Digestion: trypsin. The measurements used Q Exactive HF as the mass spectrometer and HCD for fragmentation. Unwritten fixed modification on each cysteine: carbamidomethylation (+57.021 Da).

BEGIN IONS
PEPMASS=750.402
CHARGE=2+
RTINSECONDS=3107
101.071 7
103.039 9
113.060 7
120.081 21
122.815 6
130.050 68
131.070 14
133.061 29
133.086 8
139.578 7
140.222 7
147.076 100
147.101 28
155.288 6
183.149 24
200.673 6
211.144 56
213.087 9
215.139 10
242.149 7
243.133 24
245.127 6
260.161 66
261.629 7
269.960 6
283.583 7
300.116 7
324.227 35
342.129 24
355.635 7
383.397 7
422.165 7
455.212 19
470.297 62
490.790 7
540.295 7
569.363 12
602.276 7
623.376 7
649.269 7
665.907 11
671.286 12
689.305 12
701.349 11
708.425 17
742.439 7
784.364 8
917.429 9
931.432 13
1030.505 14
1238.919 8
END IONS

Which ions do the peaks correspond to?
147.076 is y1 +Q | 260.161 is y2 +L | 470.297 is y4 +PL | 569.363 is y5 +V | 243.133 is b2 +LE | 671.286 is b6 | 784.364 is b7 +I | 931.432 is b8 +F | 1030.505 is b9 +V | 130.050 is y1-NH3 | 242.149 is y2-H2O | 215.139 is a2 | 183.149 is int(PL-CO) | 211.144 is int(PL) | 213.087 is int(PD) | 300.116 is int(SPD) | 324.227 is int(PLL) | 342.129 is int(PDE) | 455.212 is int(PDEI) | 602.276 is int(PDEIF) | 701.349 is int(PDEIFV) | 101.071 is Imm-Q | 120.081 is Imm-F

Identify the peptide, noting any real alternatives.
LESPDEIFVPLLQ, 0.99

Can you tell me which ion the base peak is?
The annotation at m/z 147.076 is y1, which stands for the last residue (Q), charge 1+.

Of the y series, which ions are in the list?
y1, y2, y4 and y5.

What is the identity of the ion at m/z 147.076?
Assignment for m/z 147.076: y1, i.e. the last residue (Q), charge 1+.